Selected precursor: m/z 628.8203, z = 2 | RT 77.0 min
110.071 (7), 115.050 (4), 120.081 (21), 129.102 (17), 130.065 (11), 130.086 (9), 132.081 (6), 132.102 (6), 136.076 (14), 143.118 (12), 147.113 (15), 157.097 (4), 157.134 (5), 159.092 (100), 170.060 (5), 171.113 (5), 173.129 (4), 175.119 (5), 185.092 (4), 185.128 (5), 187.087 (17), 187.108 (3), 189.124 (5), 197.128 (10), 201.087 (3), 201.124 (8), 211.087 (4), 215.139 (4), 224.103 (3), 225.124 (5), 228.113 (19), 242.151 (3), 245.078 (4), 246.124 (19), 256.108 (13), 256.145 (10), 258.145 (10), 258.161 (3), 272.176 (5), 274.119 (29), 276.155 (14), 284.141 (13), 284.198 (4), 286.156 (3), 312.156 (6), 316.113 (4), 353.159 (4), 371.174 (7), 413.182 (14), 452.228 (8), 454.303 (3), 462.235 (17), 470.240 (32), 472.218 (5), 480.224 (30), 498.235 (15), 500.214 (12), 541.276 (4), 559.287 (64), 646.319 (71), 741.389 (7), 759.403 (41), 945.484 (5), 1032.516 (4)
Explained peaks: y1 +K at 147.113 | y2 +E at 276.155 | y3 +W at 462.235 | y4 +P at 559.287 | y5 +S at 646.319 | y6 +L at 759.403 | y7 +W at 945.484 | y8 +S at 1032.516 | b2 +[-17.0265]-QL at 225.124 | b3 +S at 312.156 | b4 +W at 498.235 | y1-H2O at 129.102 | y1-NH3 at 130.086 | y2-H2O at 258.145 | y4-H2O at 541.276 | y6-H2O at 741.389 | b4-H2O at 480.224 | a2 at 197.128 | a4 at 470.240 | int(SP-CO) at 157.097 | int(LS-CO) at 173.129 | int(SP) at 185.092 | int(LS) at 201.124 | int(SW-CO) at 246.124 | int(SW-H2O) at 256.108 | int(PW-CO) at 256.145 | int(SW) at 274.119 | int(PW) at 284.141 | int(SPW-H2O) at 353.159 | int(SPW) at 371.174 | int(PWE) at 413.182 | int(SPWE) at 500.214 | imm W at 159.092
Proposed sequence: [-17.0265]-QLSWLSPWEK
Confidence in the match: 99%
Mods: cyclisation to pyroglutamate on the N-terminus; Calculated mass: 1255.6237 Da; Precursor mass error: +1.8 ppm; Share of listed intensity explained: 75%; Cleavages seen: 8 of 9; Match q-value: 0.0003

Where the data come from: The sample was digested using trypsin. The fragmentation method was HCD, and the measurements were made on Orbitrap Exploris 480.